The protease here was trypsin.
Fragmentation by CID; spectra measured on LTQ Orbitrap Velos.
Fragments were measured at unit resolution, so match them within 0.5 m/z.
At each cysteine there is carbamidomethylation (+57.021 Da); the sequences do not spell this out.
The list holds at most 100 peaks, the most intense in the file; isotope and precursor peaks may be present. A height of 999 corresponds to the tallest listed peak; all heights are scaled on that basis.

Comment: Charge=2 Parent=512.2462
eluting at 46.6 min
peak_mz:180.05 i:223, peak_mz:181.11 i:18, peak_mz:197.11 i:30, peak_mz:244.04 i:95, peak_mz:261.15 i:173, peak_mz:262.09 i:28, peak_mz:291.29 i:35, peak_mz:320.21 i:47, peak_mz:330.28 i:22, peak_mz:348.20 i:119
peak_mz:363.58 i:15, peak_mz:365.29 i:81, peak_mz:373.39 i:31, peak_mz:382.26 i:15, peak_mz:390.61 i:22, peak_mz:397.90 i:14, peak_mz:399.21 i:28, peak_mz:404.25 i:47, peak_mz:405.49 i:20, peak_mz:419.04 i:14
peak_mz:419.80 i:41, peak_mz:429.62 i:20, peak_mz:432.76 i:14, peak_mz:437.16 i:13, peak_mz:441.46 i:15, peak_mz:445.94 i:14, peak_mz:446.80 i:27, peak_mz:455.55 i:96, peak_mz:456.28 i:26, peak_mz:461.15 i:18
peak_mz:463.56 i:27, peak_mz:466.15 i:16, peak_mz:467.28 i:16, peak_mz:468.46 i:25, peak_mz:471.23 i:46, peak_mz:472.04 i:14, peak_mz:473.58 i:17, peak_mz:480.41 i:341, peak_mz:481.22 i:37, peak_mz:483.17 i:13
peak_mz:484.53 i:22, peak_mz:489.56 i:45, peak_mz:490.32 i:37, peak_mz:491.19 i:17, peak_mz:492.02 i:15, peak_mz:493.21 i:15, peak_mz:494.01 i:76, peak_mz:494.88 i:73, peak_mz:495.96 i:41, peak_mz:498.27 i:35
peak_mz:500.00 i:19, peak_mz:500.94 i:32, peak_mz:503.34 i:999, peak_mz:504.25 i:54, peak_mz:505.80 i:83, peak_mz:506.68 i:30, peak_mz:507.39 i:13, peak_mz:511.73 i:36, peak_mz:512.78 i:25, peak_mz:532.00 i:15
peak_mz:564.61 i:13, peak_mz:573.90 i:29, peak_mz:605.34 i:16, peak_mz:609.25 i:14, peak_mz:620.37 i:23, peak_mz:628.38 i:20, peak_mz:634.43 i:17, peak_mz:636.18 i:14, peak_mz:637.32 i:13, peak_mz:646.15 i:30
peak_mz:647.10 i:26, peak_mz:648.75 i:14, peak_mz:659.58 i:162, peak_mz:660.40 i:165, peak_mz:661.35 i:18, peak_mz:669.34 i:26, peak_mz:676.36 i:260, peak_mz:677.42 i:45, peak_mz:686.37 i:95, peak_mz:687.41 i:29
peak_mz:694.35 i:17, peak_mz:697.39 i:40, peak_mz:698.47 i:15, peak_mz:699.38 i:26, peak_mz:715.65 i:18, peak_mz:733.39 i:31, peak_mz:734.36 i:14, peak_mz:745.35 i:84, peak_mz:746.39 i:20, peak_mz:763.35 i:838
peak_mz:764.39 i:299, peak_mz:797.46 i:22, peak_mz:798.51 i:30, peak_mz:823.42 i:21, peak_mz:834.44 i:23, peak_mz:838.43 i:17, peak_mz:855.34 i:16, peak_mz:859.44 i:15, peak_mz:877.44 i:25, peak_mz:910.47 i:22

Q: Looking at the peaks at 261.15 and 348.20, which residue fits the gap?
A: The gap is 87.05, which matches serine (S), residue mass 87.03.

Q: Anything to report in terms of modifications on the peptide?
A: Yes, this peptide carries oxidation on M2 and oxidation on M8.

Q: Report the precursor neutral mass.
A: 1022.478 Da, which is the difference m/z − 1.00728 multiplied by 2.

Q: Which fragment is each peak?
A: 261.15: b(2), 320.21: a(3), 330.28: b(3)-H2O, 348.20: b(3), 365.29: y(3), 455.55: y(8)^2, 480.41: y(4), 481.22: y(4)+i, 503.34: p-H2O^2, 676.36: y(6), 677.42: y(6)+i, 745.35: y(7)-H2O, 763.35: y(7), 764.39: y(7)+i, 877.44: b(8), 910.47: y(8)

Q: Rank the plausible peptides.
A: IM[Oxidation]SPVDAM[Oxidation]K (99%)

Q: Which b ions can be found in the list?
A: b2, b3 and b8.

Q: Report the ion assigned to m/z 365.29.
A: m/z 365.29 corresponds to y(3), i.e. the last 3 residues (AMK), charge 1+.